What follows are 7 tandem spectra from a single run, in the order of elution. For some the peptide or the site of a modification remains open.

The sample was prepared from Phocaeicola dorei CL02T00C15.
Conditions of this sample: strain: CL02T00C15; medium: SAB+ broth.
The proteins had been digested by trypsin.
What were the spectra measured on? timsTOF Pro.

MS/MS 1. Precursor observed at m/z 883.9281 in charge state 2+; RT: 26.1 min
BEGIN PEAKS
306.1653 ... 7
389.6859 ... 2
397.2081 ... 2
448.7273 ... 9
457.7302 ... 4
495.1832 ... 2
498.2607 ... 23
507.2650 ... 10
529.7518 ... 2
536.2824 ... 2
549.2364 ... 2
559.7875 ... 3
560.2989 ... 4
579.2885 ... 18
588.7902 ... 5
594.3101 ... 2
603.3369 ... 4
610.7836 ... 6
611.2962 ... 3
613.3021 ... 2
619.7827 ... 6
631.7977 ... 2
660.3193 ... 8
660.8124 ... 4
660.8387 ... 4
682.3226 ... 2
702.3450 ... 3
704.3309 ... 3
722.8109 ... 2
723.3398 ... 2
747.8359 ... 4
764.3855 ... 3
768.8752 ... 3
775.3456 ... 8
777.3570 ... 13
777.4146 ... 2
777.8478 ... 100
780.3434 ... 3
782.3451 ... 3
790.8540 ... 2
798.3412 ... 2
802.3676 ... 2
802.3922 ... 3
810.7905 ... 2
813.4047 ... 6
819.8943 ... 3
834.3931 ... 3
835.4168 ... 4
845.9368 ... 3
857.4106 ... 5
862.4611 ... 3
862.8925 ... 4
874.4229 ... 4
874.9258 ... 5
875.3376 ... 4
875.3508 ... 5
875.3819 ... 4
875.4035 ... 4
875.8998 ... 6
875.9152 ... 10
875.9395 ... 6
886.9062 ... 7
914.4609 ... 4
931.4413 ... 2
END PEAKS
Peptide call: VLPPDQAN[Deamidated]GVGGGNNSGGR
Assignment confidence: tentative
Observed mass: 1765.842 Da
Annotated peaks: 775.3456 -> y9, 777.8478 -> y17 2+, 834.3931 -> y18 2+, 874.4229 -> y10, 874.9258 -> precursor-H2O 2+, 875.4035 -> precursor-NH3 2+, 875.8998 -> precursor-NH3 2+ isotope, 931.4413 -> y11

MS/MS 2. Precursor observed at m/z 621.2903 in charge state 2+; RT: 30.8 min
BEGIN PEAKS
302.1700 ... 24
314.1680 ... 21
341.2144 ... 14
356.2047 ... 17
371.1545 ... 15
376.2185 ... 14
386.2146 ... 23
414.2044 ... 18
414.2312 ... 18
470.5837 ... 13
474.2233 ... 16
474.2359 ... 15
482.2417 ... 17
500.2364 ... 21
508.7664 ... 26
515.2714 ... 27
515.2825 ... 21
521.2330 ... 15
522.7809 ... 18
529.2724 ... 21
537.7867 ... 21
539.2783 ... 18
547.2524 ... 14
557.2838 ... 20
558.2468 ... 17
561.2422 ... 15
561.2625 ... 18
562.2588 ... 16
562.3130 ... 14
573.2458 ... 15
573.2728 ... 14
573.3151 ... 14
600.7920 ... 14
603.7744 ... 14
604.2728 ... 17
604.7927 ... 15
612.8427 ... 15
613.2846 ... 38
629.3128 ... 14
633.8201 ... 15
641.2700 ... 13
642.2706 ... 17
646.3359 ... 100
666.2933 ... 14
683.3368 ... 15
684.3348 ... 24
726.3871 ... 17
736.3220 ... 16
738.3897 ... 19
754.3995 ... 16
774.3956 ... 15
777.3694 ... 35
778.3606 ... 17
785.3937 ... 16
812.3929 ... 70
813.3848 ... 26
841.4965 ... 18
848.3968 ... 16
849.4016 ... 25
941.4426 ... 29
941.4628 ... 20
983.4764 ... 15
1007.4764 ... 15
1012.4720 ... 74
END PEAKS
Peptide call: YAGTAMPYPNR as its M+1 isotope
Assignment confidence: leaning
Observed mass: 1240.566 Da (M+1 peak)
Annotated peaks: 386.2146 -> y3, 629.3128 -> y5-NH3, 646.3359 -> y5, 777.3694 -> y6, 848.3968 -> y7, 849.4016 -> y7 isotope

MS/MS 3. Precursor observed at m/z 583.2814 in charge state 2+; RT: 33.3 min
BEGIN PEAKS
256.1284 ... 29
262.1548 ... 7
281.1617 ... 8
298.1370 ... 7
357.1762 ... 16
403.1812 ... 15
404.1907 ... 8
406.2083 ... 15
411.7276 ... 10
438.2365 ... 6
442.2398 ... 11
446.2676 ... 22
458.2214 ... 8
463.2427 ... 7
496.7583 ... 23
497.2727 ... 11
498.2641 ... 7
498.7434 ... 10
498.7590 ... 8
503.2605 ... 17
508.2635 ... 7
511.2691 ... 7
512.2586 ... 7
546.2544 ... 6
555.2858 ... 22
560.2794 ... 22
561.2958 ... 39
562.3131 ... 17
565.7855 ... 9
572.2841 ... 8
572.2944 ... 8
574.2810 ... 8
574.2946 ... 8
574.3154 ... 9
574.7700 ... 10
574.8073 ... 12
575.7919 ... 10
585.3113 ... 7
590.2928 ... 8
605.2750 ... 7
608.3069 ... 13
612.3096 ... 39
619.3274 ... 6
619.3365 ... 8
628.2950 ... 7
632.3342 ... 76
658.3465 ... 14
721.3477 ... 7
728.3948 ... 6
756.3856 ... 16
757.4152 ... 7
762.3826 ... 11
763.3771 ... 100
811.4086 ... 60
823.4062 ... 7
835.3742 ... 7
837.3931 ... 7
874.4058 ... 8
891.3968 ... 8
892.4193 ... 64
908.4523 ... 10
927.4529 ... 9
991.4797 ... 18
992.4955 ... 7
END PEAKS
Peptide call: SSVEMADALSR
Assignment confidence: confident
Calculated mass: 1164.5445 Da | Share of listed intensity explained: 40% | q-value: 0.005 | Observed mass: 1164.548 Da
Annotated peaks: 256.1284 -> b3-H2O, 262.1548 -> y2, 403.1812 -> b4, 446.2676 -> y4, 561.2958 -> y5, 574.2810 -> precursor-H2O 2+, 574.7700 -> precursor-NH3 2+, 632.3342 -> y6, 763.3771 -> y7, 874.4058 -> y8-H2O, 892.4193 -> y8, 991.4797 -> y9

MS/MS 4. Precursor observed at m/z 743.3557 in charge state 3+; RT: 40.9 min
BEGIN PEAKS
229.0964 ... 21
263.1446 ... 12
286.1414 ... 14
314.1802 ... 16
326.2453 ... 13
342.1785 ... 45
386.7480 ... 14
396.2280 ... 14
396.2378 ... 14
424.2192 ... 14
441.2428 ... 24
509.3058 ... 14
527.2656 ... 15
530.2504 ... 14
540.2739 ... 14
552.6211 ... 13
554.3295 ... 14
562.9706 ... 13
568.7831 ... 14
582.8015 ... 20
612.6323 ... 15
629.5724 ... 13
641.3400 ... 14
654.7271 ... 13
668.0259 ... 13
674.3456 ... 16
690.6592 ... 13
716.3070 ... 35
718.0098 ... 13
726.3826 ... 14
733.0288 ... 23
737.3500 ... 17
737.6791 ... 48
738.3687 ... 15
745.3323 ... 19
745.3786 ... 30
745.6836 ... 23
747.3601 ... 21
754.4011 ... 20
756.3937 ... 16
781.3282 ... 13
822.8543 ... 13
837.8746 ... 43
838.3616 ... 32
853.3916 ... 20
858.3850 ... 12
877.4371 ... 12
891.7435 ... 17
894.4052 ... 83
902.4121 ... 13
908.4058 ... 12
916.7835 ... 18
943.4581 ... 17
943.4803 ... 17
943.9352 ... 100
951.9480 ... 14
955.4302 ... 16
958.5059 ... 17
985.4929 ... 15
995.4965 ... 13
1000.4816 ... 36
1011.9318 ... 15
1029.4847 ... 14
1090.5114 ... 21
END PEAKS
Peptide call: NNIVLLMGHGN[Deamidated]PDENYNANK
Assignment confidence: doubtful
Also possible: NNIVLLMGHGNPDENYNAN[Deamidated]K, doubtful; NNIVLLMGHGNPDENYN[Deamidated]ANK, doubtful; NNIVLLMGHGNPDEN[Deamidated]YNANK, doubtful
Observed mass: 2227.045 Da
Annotated peaks, taking the likeliest candidate: 229.0964 -> b2, 314.1802 -> a3, 326.2453 -> IVL internal, 342.1785 -> b3, 424.2192 -> b4-NH3, 441.2428 -> b4, 554.3295 -> b5, 582.8015 -> b11 2+, 737.3500 -> precursor-H2O 3+, 737.6791 -> precursor-NH3 3+, 781.3282 -> y14 2+, 837.8746 -> y15 2+, 894.4052 -> y16 2+, 943.9352 -> y17 2+, 1000.4816 -> y18 2+

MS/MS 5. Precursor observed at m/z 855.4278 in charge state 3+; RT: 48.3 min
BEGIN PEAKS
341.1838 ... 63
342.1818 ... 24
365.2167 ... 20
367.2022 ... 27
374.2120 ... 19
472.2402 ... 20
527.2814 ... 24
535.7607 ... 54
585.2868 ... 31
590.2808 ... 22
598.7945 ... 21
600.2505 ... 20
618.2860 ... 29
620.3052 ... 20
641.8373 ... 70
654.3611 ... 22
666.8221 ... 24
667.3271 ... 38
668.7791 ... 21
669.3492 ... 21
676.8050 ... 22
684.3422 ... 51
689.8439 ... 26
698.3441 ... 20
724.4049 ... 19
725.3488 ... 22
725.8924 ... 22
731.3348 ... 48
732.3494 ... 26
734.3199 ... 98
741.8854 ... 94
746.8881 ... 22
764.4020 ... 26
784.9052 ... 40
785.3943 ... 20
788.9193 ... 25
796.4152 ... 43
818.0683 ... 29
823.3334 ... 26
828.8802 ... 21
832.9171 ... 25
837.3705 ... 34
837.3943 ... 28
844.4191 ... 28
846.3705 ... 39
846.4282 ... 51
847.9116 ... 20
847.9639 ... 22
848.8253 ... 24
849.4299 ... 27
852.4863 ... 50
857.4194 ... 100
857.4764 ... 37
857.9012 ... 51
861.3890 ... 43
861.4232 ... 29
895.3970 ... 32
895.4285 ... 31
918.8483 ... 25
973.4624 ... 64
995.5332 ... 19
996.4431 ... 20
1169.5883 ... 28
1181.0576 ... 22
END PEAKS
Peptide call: LPYANN[Deamidated]GLEPVISQATIDYHYGK
Assignment confidence: tentative
Also possible: LPYAN[Deamidated]NGLEPVISQATIDYHYGK, doubtful
Observed mass: 2563.262 Da
Annotated peaks, taking the likeliest candidate: 367.2022 -> y3, 374.2120 -> b3, 667.3271 -> y5, 689.8439 -> y12-NH3 2+, 698.3441 -> y12 2+, 731.3348 -> b7, 796.4152 -> y14 2+, 844.4191 -> b8, 849.4299 -> precursor-H2O 3+, 895.4285 -> y7, 973.4624 -> b9, 1169.5883 -> b11, 1181.0576 -> b21 2+

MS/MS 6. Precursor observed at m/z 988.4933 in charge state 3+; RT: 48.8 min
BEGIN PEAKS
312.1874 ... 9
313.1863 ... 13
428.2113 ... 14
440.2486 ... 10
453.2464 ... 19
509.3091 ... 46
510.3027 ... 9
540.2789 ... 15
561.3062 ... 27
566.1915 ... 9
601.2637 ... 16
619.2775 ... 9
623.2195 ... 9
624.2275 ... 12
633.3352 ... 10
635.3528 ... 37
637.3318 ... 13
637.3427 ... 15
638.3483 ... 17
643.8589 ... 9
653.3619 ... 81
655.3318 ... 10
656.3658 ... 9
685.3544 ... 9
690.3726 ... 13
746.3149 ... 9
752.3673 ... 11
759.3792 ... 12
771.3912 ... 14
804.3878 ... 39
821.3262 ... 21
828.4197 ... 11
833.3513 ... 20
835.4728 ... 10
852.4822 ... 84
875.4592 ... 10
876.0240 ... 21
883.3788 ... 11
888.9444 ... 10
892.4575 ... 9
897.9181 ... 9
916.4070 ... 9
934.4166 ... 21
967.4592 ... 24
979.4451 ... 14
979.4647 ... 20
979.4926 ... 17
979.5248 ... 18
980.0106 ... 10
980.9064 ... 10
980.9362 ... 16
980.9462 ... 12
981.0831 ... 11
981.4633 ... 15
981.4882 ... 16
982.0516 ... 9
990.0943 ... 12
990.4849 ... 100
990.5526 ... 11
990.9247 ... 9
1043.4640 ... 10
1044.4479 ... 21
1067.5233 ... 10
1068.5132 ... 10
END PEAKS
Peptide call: VVNPVPQTTFTGENGLQLTYN[Deamidated]GAPM[Oxidation]LGK
Assignment confidence: leaning
Observed mass: 2962.458 Da
Annotated peaks: 313.1863 -> b3, 509.3091 -> b5, 561.3062 -> y5, 655.3318 -> y12 2+, 804.3878 -> y8, 835.4728 -> b8, 967.4592 -> y9, 1068.5132 -> y10

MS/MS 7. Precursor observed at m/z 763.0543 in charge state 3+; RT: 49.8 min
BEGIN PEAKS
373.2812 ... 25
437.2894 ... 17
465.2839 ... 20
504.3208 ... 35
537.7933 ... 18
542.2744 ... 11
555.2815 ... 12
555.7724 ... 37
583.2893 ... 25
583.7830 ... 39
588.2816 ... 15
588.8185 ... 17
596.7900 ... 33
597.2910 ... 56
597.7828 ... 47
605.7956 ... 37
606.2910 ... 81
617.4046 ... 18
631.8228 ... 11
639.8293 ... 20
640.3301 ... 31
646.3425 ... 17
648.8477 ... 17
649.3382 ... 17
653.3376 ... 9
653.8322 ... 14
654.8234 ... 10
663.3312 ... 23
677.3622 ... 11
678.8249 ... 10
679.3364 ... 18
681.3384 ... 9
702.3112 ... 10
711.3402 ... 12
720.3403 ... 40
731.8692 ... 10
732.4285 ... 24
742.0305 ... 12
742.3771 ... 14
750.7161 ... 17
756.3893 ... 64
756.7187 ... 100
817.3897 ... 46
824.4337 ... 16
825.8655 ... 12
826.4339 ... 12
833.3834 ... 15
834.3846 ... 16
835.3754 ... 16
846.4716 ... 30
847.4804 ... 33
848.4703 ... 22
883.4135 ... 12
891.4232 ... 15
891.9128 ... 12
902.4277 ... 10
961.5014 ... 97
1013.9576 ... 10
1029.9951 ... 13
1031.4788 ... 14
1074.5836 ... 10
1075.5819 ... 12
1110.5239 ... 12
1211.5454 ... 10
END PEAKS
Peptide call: KLVFSEIYM[Oxidation]NDLPEAVMDR as its M+1 isotope
Assignment confidence: doubtful
Observed mass: 2286.141 Da (M+1 peak)
Annotated peaks: 555.2815 -> b9-H2O 2+, 555.7724 -> b9-NH3 2+, 678.8249 -> b11 2+, 702.3112 -> y6-H2O, 720.3403 -> y6, 756.7187 -> precursor-H2O 3+, 817.3897 -> y7, 1013.9576 -> y17-H2O 2+